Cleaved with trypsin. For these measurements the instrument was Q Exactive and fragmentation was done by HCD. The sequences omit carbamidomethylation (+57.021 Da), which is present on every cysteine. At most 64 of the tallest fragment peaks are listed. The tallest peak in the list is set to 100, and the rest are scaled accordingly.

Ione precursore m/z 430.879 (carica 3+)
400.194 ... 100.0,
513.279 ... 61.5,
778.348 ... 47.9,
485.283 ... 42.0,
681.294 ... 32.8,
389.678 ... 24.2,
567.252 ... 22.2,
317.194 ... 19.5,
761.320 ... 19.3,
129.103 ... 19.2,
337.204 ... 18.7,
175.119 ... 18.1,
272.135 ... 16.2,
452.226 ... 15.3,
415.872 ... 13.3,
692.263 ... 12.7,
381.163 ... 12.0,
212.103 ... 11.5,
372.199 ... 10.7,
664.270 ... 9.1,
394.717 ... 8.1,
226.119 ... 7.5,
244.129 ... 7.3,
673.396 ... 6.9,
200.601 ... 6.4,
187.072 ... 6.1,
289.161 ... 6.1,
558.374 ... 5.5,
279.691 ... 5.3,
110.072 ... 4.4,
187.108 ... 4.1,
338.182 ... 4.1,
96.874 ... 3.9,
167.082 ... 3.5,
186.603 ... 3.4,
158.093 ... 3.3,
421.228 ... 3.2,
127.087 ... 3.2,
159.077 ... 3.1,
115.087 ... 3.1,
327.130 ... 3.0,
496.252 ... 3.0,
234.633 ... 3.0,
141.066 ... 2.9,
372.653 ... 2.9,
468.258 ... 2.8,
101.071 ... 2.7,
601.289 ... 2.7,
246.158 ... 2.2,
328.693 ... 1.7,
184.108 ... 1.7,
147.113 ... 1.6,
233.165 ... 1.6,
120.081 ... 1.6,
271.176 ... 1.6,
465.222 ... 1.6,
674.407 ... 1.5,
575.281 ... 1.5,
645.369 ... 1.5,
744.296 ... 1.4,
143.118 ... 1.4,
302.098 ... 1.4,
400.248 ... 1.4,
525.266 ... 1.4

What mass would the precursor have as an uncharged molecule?
In daltons, 1289.615, from (m/z − 1.00728) × 3.

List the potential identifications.
1. RDQLPNDNYR 0.99

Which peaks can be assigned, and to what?
175.119 → y1
338.182 → y2
452.226 → y3
567.252 → y4
681.294 → y5
778.348 → y6
389.678 → y6++
272.135 → b2
400.194 → b3
200.601 → b3++
513.279 → b4
158.093 → y1-NH3
664.270 → y5-NH3
761.320 → y6-NH3
381.163 → y6-NH3++
496.252 → b4-NH3
372.199 → a3
485.283 → a4
184.108 → internal PN-CO
212.103 → internal PN
327.130 → internal PND
101.071 → immonium Q

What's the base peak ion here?
The peak at m/z 400.194 is b3: the first 3 residues (RDQ), charge 1+.

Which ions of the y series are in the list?
y1, y2, y3, y4, y5 and y6.

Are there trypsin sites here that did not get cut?
1 left uncut: after R1.